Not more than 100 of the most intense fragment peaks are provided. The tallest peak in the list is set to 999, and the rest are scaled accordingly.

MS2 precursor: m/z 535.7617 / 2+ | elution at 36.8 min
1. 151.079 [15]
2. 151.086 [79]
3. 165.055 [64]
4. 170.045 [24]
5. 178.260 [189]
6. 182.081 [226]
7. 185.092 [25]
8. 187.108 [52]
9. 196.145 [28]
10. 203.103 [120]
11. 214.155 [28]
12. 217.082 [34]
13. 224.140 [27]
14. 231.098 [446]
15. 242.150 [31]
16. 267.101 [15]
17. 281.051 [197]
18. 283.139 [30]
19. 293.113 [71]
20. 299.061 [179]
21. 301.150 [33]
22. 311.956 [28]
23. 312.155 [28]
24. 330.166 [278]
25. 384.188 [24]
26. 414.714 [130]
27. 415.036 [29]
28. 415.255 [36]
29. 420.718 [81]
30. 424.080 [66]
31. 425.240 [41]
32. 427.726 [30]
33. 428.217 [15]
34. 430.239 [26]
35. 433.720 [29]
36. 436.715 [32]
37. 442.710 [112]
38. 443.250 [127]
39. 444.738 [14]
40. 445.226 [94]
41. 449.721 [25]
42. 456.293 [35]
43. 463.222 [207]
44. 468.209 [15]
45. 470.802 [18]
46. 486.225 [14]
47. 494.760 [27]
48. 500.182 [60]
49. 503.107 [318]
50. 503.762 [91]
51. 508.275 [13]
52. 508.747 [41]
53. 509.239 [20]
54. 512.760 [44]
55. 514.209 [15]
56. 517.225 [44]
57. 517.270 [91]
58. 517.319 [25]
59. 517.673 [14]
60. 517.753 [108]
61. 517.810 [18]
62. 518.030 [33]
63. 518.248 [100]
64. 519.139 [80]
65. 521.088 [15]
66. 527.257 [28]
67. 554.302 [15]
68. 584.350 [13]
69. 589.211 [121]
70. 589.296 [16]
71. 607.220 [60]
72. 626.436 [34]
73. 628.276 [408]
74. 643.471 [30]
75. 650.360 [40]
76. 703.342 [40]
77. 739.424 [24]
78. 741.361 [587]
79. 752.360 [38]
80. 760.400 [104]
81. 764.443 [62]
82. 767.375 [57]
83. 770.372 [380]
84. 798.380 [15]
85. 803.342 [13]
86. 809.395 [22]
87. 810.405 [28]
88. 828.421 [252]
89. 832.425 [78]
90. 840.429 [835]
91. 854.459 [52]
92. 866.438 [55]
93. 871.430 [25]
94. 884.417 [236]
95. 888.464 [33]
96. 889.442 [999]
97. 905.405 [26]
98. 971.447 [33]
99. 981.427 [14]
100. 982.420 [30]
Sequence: TEVLKNM(+15.99)GY
P(correct): 0.98
Other candidates: -
Modifications: oxidation on M7; Chemical formula: C46H75N11O16S; Error: -2.4 ppm; Matched intensity: 49%; Bonds covered: 6 of 8; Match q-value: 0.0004; From protein: Charged multivesicular body protein 4b (CHMP4B, Q9H444); Neutral mass: 1069.509 Da
Assignments: {"182.081": "y1 +Y", "500.182": "y4 +NM(+15.99)G", "628.276": "y5 +K", "741.361": "y6 +L", "840.429": "y7 +V", "420.718": "y7^2", "231.098": "b2 +TE", "330.166": "b3 +V", "443.250": "b4 +L", "832.425": "b7 +KNM(+15.99)", "889.442": "b8 +G", "445.226": "b8^2", "312.155": "b3-18", "425.240": "b4-18", "871.430": "b8-18", "436.715": "b8-17^2", "203.103": "a2", "415.255": "a4", "503.762": "parent-64^2"}
Likely co-fragmented peptide: VSNPKSFEY, 2+, precursor 535.76. Ions: b2 187.108, b3 301.150, b7 760.400, y6 770.372, y7 884.417, y8 971.447

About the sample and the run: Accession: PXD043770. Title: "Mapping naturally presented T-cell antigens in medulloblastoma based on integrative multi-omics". The sample was taken from Homo sapiens. The sample: material: brain tumor tissue; clinical group: medulloblastoma; extract: HLA class I immunoprecipitation (W6/32). The peptides were analyzed without enzymatic digestion. Mass spectrometer Orbitrap Fusion Lumos, fragmentation CID.